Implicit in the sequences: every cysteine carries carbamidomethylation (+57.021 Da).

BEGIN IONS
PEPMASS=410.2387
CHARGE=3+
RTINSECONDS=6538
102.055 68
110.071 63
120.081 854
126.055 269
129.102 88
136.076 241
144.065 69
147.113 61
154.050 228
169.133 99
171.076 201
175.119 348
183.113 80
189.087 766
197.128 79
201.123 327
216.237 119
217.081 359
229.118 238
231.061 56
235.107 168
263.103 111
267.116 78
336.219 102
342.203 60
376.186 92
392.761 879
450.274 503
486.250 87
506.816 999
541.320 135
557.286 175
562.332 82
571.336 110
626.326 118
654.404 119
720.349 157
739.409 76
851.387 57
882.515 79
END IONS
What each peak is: Imm-E (102.06), y(1) (175.12), a(2) (189.09), int. ID-28 (201.12), b(2) (217.08), int. ID (229.12), y(5)^2+ (336.22), int. IDL (342.20), y(6)^2+ (392.76), y(7)^2+ (450.27), y(8)^2+ (506.82), y(4)-17 (541.32), y(9)-18^2+ (562.33), y(9)^2+ (571.34), y(5)-17 (654.40), y(7)-17 (882.52)
Ranked matches:
1. SEIDLLNIRR (near certain)
Precursor error: +0.6 ppm; Explained intensity: 59%; Cleavages seen: 6 of 9; Protein match: Annexin A6 (ANXA6, P08133); Protein positions: 630-639; Organism: Homo sapiens; Order taken from the database: L6-R9

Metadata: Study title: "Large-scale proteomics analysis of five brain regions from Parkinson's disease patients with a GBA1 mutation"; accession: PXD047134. The biological source of the sample is Homo sapiens. Recorded for this sample: material: brain tissue; clinical group: idiopathic Parkinson's disease. Protease: trypsin. The fragmentation method was HCD, and the measurements were made on Q Exactive HF.